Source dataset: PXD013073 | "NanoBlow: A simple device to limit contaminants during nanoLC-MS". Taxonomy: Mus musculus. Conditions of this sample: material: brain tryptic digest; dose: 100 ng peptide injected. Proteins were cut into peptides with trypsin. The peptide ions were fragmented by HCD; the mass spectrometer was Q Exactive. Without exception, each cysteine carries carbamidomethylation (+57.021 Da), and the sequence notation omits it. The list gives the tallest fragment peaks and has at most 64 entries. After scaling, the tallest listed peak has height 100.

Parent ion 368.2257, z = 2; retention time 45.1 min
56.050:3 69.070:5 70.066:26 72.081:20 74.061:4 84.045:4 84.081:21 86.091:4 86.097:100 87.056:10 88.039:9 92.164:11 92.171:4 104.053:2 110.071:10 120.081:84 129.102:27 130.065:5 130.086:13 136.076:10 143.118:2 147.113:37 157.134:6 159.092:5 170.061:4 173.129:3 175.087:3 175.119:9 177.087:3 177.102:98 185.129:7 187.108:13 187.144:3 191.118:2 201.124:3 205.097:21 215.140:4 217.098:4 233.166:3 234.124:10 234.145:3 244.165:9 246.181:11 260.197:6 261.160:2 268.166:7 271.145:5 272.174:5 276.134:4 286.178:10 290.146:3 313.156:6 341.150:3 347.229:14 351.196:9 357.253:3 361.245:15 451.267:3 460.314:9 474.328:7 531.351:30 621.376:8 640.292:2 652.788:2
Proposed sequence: GFAITVK (confidence 98%)
Modifications: none; Calculated monoisotopic mass: 734.4327 Da; Intensity explained: 68%; Protein: 1-acyl-sn-glycerol-3-phosphate acyltransferase delta (Agpat4, Q8K4X7); Protein positions: 210-216; Residues the ladder does not order: G1-F2
Peak annotations: 147.113 is y1+; 246.181 is y2+; 347.229 is y3+; 460.314 is y4+; 531.351 is y5+; 205.097 is b2+; 276.134 is b3+; 129.102 is y1-H2O+; 130.086 is y1-NH3+; 177.102 is a2+; 157.134 is AI-CO internal; 173.129 is TV-CO internal; 185.129 is AI internal; 187.144 is IT-CO internal; 201.124 is TV internal; 215.140 is IT internal; 268.166 is AIT-H2O internal; 286.178 is AIT internal; 72.081 is immonium V; 74.061 is immonium T; 84.081 is immonium K-NH3; 86.097 is immonium L/I; 120.081 is immonium F